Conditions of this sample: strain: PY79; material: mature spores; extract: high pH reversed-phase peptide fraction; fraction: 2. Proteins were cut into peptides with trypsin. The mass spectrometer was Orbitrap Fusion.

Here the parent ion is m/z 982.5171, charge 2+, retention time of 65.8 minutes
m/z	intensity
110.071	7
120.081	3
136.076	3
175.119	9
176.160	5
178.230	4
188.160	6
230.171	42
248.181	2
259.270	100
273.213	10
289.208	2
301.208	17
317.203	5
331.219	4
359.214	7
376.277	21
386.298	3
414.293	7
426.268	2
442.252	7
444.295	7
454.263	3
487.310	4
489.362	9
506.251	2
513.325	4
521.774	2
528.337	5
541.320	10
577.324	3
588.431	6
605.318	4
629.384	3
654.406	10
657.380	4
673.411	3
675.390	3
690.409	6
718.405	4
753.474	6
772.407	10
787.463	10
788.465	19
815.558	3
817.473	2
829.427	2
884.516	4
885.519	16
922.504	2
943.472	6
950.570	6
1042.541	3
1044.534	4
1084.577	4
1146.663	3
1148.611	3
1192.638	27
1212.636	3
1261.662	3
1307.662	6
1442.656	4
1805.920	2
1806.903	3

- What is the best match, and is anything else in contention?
  (tmt)-AINEDGNVTTFEAVVR
How sure: 99%

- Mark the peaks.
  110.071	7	?
120.081	3	immonium F
136.076	3	?
175.119	9	y1
176.160	5	?
178.230	4	?
188.160	6	?
230.171	42	intact tag
248.181	2	?
259.270	100	?
273.213	10	a1
289.208	2	?
301.208	17	b1
317.203	5	?
331.219	4	?
359.214	7	?
376.277	21	?
386.298	3	a2
414.293	7	b2
426.268	2	?
442.252	7	?
444.295	7	y4
454.263	3	?
487.310	4	?
489.362	9	?
506.251	2	?
513.325	4	?
521.774	2	?
528.337	5	b3
541.320	10	?
577.324	3	?
588.431	6	?
605.318	4	?
629.384	3	a4
654.406	10	?
657.380	4	b4
673.411	3	?
675.390	3	?
690.409	6	?
718.405	4	?
753.474	6	?
772.407	10	b5
787.463	10	?
788.465	19	?
815.558	3	?
817.473	2	?
829.427	2	b6
884.516	4	?
885.519	16	?
922.504	2	y8
943.472	6	b7
950.570	6	?
1042.541	3	b8
1044.534	4	?
1084.577	4	?
1146.663	3	?
1148.611	3	?
1192.638	27	y11
1212.636	3	?
1261.662	3	?
1307.662	6	y12
1442.656	4	?
1805.920	2	?
1806.903	3	?
Likely interfering peptide: (tmt)-EM(ox)VIVTDDQVVIK(tmt) (2+), giving 376.277 [y1], 489.362 [y2], 506.251 [b2], 588.431 [y3], 605.318 [b3], 718.405 [b4], 815.558 [y5], 817.473 [b5], 1146.663 [y8]